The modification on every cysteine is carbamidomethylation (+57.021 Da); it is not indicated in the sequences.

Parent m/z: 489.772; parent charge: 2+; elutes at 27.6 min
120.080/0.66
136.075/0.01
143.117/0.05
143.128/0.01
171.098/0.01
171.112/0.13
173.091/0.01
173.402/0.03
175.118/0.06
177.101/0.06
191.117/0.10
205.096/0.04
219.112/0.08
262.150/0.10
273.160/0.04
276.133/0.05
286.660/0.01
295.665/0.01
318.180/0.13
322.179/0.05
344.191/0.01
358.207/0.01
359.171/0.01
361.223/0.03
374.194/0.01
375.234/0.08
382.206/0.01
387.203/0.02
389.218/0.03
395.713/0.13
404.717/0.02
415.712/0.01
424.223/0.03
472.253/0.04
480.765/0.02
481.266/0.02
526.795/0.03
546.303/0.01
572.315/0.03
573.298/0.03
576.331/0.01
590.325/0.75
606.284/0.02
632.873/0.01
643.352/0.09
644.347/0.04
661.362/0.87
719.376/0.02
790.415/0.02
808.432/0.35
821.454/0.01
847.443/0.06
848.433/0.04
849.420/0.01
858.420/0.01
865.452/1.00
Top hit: LGFATNLSR
Reliability: very strong
Elemental formula: C43H71N13O13; Backbone bonds with an ion: 7 of 8; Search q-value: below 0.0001; Organism: Ferrimicrobium acidiphilum
Matched peaks: 120.080 imm. F; 143.117 a(2); 171.112 b(2); 173.091 int. AT; 175.118 y(1); 177.101 int. GF-CO; 191.117 int. FA-CO; 205.096 int. GF; 219.112 int. FA; 262.150 y(2); 276.133 int. GFA; 286.660 y(5)-H2O^2+; 295.665 y(5)^2+; 318.180 b(3); 322.179 y(6)-H2O^2+; 358.207 y(3)-NH3; 361.223 a(4); 375.234 y(3); 389.218 b(4); 395.713 y(7)-H2O^2+; 404.717 y(7)^2+; 424.223 y(8)-H2O^2+; 472.253 b(5)-H2O; 480.765 prec-H2O^2+; 481.266 prec-H2O^2+ M+1; 572.315 y(5)-H2O; 573.298 y(5)-NH3; 590.325 y(5); 643.352 y(6)-H2O; 661.362 y(6); 790.415 y(7)-H2O; 808.432 y(7); 847.443 y(8)-H2O; 848.433 y(8)-NH3; 865.452 y(8)

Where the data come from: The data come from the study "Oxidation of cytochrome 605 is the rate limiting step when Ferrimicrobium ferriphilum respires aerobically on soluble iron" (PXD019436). The biological material was derived from Ferrimicrobium acidiphilum DSM 19497. Recorded for this sample: strain: DSM 19497; material: cells. Proteolysis was carried out with trypsin. Spectra from Orbitrap Fusion, fragmentation method HCD.